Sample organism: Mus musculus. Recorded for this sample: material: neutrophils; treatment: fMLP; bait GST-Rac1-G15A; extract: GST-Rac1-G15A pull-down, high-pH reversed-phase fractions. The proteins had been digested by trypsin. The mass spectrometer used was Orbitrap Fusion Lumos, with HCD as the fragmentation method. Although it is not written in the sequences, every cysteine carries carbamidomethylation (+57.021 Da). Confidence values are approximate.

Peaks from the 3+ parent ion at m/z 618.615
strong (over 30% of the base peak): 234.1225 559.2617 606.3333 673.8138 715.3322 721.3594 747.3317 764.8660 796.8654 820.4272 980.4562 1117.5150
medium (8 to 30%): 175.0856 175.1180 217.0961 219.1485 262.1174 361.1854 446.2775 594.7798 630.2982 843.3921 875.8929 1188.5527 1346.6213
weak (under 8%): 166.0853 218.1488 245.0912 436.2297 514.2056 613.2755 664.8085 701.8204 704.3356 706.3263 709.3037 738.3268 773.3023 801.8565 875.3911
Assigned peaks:
175.1180	y1 +R
436.2297	y3 +NF
606.3333	y5 +GL
721.3594	y6 +N(deam)
820.4272	y7 +V
980.4562	y8 +C
1117.5150	y9 +H
559.2617	y9 2+
1188.5527	y10 +A
594.7798	y10 2+
630.2982	y11 2+ +A
1346.6213	y12 +S
673.8138	y12 2+
747.3317	y13 2+ +M(ox)
796.8654	y14 2+ +V
262.1174	b2 +NF
361.1854	b3 +V
704.3356	y6-NH3
664.8085	y12-H2O 2+
715.3322	y13-CH4SO 2+
738.3268	y13-H2O 2+
764.8660	y14-CH4SO 2+
245.0912	b2-NH3
234.1225	a2
First choice: NFVM(ox)SAAHCVN(deam)GLNFR [high]
Mods: oxidation on M4 and deamidation on N11 | Calculated monoisotopic mass: 1852.8349 Da | Cleavages seen: 12 of 15 | Neutral mass: 1852.823 Da | Stretches of unproven order: N1-F2, G12-L13, N14-F15